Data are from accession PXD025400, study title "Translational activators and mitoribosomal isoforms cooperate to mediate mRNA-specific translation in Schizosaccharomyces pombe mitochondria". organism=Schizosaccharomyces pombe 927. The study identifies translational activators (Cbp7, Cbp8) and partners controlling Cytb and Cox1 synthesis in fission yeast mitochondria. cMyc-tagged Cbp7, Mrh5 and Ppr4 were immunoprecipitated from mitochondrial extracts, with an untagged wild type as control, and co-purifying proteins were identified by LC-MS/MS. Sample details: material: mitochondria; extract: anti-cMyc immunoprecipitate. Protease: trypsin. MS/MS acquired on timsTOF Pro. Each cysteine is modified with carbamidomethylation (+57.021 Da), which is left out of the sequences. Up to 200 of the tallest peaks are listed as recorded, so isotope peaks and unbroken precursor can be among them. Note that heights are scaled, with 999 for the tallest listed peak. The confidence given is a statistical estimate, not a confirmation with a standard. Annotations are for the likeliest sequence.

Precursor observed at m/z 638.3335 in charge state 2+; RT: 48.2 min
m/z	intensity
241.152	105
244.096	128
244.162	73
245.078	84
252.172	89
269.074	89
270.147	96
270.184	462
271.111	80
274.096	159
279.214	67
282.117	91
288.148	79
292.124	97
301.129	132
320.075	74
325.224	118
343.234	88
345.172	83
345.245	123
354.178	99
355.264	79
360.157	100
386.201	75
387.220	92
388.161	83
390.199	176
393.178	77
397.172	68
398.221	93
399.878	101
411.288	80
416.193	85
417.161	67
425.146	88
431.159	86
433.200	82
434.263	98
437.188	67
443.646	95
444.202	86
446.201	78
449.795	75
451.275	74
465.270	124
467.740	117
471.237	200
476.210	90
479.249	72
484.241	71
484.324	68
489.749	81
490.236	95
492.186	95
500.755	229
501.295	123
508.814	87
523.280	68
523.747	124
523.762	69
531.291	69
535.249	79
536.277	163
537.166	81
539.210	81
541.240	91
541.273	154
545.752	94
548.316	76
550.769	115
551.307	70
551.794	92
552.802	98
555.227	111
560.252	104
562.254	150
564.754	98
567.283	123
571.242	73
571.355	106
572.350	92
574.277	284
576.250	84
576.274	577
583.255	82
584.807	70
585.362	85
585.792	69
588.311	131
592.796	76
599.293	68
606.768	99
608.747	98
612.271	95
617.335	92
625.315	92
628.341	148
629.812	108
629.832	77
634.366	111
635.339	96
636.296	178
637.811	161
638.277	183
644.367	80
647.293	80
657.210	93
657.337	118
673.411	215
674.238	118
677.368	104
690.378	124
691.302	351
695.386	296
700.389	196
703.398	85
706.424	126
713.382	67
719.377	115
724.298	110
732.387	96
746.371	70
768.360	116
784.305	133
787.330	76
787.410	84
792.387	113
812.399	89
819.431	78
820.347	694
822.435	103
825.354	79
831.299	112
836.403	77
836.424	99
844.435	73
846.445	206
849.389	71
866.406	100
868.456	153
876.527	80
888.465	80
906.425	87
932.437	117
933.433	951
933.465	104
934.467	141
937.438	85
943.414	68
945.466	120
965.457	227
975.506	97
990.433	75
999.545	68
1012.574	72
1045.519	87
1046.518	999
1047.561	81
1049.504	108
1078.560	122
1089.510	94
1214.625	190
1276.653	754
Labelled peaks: 390.199 [y3], 576.274 [y4], 691.302 [y5], 820.347 [y6], 933.433 [y7], 1046.518 [y8], 523.762 [y8 2+], 343.234 [b3], 585.362 [b5], 700.389 [b6], 500.755 [b8 2+], 325.224 [b3-H2O], 868.456 [b7-H2O], 629.812 [p-NH3 2+], 431.159 [int. EDW]
Peptide: TKLIEDWNEK
Match confidence: 0.99
Other contenders: none in contention
Molecular formula: C57H90N14O19
Error: +1.4 ppm
Intensity explained: 23%
Bond coverage: 7 of 9
Source protein: Mitochondrial import inner membrane translocase subunit tim50 (tim50, O13636)
Neutral mass: 1274.652 Da